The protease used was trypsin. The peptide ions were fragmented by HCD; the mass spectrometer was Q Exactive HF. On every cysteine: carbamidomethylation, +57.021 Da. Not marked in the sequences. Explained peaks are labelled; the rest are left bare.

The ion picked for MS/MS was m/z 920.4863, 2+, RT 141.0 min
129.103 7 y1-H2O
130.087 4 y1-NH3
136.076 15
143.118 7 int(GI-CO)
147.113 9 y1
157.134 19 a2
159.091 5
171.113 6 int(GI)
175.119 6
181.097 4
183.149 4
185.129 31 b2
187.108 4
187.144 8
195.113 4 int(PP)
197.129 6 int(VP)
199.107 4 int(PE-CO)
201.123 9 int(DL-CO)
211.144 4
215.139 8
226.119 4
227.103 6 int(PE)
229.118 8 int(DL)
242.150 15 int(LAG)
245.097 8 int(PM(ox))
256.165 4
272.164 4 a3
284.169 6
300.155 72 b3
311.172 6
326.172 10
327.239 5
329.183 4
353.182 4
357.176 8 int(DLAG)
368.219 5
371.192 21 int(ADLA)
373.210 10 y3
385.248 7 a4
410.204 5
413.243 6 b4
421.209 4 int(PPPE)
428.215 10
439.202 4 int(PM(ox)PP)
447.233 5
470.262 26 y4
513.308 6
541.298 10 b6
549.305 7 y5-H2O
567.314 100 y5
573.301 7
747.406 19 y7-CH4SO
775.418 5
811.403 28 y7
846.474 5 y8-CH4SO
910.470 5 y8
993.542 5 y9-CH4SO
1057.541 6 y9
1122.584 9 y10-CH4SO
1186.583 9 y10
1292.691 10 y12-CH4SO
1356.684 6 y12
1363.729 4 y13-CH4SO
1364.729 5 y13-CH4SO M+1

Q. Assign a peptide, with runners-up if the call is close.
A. {"IADLAGIEFVPM(ox)PPPEK": 0.99}

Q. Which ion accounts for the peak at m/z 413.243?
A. The identity of the m/z 413.243 peak is b4: the first 4 residues (IADL), charge 1+.

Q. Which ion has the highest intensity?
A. The m/z 567.314 peak is y5, meaning the last 5 residues (PPPEK), charge 1+.

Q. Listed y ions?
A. y1, y3, y4, y5, y7, y8, y9, y10 and y12.

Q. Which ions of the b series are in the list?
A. b2, b3, b4 and b6.